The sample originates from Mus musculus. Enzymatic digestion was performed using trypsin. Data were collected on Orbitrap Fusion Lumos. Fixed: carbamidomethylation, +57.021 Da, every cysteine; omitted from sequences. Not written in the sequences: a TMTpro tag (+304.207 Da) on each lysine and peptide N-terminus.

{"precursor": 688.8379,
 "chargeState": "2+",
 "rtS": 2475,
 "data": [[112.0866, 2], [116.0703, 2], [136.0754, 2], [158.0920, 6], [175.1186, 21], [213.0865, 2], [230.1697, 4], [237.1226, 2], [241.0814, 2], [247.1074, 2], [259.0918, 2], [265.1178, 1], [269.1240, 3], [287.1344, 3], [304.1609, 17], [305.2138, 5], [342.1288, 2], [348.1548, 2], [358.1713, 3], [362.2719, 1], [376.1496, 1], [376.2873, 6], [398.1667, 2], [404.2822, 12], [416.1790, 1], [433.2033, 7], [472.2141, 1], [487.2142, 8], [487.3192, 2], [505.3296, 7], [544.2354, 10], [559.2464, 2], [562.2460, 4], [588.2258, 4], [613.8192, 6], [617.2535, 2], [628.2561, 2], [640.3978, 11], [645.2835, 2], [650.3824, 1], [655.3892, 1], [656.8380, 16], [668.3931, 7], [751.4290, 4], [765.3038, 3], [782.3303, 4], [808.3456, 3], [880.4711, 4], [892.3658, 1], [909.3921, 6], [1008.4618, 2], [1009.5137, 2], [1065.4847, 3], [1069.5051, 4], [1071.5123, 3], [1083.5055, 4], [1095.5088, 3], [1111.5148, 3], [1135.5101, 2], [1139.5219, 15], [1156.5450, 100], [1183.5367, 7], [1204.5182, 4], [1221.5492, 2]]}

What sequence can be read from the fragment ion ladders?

Precursor m/z 688.8379 at 2+ works out to 1375.661 Da neutral mass.

Here is the y series, read from the C-terminus and starting from water plus a proton (19.018):
y1 175.1186: +156.1008 = R
y2 304.1609: +129.0423 = E
y3 433.2033: +129.0424 = E
y4 562.2460: +129.0427 = E
Step from the last y ion to MH+: 814.42 = a gap that this step does not resolve

For the b series, read from the N-terminus and start from a proton (1.007):
b1 404.2822: +403.2749 = V with the terminal +304.21
b2 505.3296: +101.0474 = T
b3 668.3931: +163.0635 = Y

The complement of y 562.2460 lies 147.04 from b 668.3931: M(+15.99)

The peptide in the match is VTYM(ox)EEER, at 1375.661 Da by calculation.

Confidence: almost certain
Peak labels: 112.0866 imm. R-NH3; 136.0754 imm. Y; 158.0920 y1-NH3; 175.1186 y1; 287.1344 y2-NH3; 304.1609 y2; 305.2138 intact tag; 376.2873 a1; 404.2822 b1; 416.1790 y3-NH3; 433.2033 y3; 487.3192 b2-H2O; 505.3296 b2; 544.2354 y4-H2O; 562.2460 y4; 640.3978 a3; 645.2835 y5-CH4SO; 650.3824 b3-H2O; 656.8380 precursor-CH4SO^2; 668.3931 b3; 751.4290 b4-CH4SO; 808.3456 y6-CH4SO; 880.4711 b5-CH4SO; 909.3921 y7-CH4SO; 1009.5137 b6-CH4SO